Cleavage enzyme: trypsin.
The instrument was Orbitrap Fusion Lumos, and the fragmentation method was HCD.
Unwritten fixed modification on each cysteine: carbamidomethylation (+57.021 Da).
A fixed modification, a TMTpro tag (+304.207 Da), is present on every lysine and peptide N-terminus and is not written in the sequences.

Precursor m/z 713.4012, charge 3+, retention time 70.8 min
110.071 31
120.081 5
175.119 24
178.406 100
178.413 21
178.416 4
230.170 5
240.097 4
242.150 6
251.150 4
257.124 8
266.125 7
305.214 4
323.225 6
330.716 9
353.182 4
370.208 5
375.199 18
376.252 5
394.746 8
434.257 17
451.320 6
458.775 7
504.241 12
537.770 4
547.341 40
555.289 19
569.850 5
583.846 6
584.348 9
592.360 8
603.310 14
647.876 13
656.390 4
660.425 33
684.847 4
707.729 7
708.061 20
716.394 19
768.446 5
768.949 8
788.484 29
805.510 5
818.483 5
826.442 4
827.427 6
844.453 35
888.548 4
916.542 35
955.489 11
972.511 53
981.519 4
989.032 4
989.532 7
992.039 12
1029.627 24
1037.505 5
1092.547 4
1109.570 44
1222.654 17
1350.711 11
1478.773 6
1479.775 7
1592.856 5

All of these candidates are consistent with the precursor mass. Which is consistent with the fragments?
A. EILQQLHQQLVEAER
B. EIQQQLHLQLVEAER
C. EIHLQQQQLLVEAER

A, namely EILQQLHQQLVEAER.

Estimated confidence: 99%
Peak assignments: y1 (175.12), y3 (375.20), y4 (504.24), y5 (603.31), y6 (716.39), y7 (844.45), y8 (972.51), y9 (1109.57), y9^2 (555.29), y10 (1222.65), y11 (1350.71), y12 (1478.77), b1 (434.26), b2 (547.34), b3 (660.43), b4 (788.48), b5 (916.54), b6 (1029.63), b7^2 (583.85), b8^2 (647.88), b10^2 (768.45), y7-H2O (826.44), y7-NH3 (827.43), y8-NH3 (955.49), y9-NH3 (1092.55), a5 (888.55), prec-NH3^3 (707.73), internal LQ (242.15), internal LH (251.15), internal QQ (257.12), internal HQ (266.13), internal LQQ (370.21), imm. H (110.07), tag ion (305.21), b7^2 isotope (584.35), b10^2 isotope (768.95), y12 isotope (1479.78)